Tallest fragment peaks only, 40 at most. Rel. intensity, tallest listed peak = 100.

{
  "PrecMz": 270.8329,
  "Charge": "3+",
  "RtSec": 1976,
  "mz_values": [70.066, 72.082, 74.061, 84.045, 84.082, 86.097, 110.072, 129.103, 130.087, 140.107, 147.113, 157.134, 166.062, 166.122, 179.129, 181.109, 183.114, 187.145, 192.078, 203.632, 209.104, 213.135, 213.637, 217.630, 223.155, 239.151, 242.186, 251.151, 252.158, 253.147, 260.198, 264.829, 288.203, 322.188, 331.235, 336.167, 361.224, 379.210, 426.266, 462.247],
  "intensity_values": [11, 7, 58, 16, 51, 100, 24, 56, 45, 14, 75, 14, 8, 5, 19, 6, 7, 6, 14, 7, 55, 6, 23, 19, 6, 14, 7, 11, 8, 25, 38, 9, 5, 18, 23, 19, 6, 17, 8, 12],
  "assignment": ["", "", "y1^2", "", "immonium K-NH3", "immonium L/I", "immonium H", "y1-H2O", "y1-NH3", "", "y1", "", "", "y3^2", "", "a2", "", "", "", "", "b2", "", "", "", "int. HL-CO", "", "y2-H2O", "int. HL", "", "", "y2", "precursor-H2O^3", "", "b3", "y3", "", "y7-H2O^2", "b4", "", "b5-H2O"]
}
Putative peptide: AHLGTALK (prob. 98%)
Modifications: none
Calculated mass: 809.4759 Da
Error: +1.1 ppm
Explained intensity: 71%
From protein: Small ribosomal subunit protein uS12 (RPS23, P62266)
Protein positions: 30-37
Species: Homo sapiens
Residues whose order the peaks leave open: A1-H2

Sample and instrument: Taxonomy: Homo sapiens. Experimental condition: strain: U2OS; material: cells (histone gel bands from total extract). Enzyme used for proteolysis: trypsin. Fragmentation: HCD; instrument: Q Exactive HF.